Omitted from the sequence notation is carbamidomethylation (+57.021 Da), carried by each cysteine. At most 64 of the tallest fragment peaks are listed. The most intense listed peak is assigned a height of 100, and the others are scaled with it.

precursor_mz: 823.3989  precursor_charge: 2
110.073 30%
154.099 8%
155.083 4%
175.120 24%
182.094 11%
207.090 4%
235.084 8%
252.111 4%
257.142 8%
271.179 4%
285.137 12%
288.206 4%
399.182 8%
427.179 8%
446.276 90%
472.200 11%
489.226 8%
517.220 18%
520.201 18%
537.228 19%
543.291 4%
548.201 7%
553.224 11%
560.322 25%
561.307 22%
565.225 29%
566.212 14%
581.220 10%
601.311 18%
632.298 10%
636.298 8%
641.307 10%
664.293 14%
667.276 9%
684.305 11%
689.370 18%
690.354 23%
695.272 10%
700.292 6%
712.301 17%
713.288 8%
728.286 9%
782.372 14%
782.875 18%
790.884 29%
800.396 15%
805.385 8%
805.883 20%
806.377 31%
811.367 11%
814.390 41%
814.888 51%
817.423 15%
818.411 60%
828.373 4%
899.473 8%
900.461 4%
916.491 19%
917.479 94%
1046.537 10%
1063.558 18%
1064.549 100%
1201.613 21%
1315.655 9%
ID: QAMNHFVQEN[Deamidated]GTLR
Posterior probability: 0.90
Runners-up: QAMNHFVQ[Deamidated]ENGTLR (0.10)
The fragments leave the site open.
Modifications: deamidation on N10; Precursor error: +9.4 ppm; Explained intensity: 62%; Backbone bonds with an ion: 10 of 13; From protein: Nectin-4 (NECTIN4, Q96NY8); Position in protein: 480-493; Taxon: Homo sapiens; Measured neutral mass: 1644.783 Da; Residues the ladder does not order: Q1-M3, G11-T12
Peak identities for the first candidate:
110.073 30% "immonium H"
154.099 8% "?"
155.083 4% "?"
175.120 24% "y1+"
182.094 11% "b2-H2O+"
207.090 4% "?"
235.084 8% "?"
252.111 4% "internal NH"
257.142 8% "internal HF-CO"
271.179 4% "y2-NH3+"
285.137 12% "internal HF"
288.206 4% "y2+"
399.182 8% "internal NHF"
427.179 8% "b4-H2O+"
446.276 90% "y4+"
472.200 11% "?"
489.226 8% "?"
517.220 18% "?"
520.201 18% "?"
537.228 19% "?"
543.291 4% "y5-H2O+"
548.201 7% "?"
553.224 11% "?"
560.322 25% "?"
561.307 22% "y5+"
565.225 29% "b5-NH3+"
566.212 14% "?"
581.220 10% "?"
601.311 18% "y10++"
632.298 10% "?"
636.298 8% "?"
641.307 10% "?"
664.293 14% "?"
667.276 9% "?"
684.305 11% "?"
689.370 18% "?"
690.354 23% "y6+"
695.272 10% "?"
700.292 6% "?"
712.301 17% "b6-NH3+"
713.288 8% "?"
728.286 9% "?"
782.372 14% "?"
782.875 18% "?"
790.884 29% "?"
800.396 15% "y7-H2O+"
805.385 8% "?"
805.883 20% "?"
806.377 31% "?"
811.367 11% "b7-NH3+"
814.390 41% "prec-H2O++"
814.888 51% "prec-NH3++"
817.423 15% "?"
818.411 60% "y7+"
828.373 4% "?"
899.473 8% "y8-H2O+"
900.461 4% "y8-NH3+"
916.491 19% "?"
917.479 94% "y8+"
1046.537 10% "y9-H2O+"
1063.558 18% "?"
1064.549 100% "y9+"
1201.613 21% "y10+"
1315.655 9% "y11+"

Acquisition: The sample was obtained from Homo sapiens. The proteins underwent trypsin digestion. Fragmentation | HCD.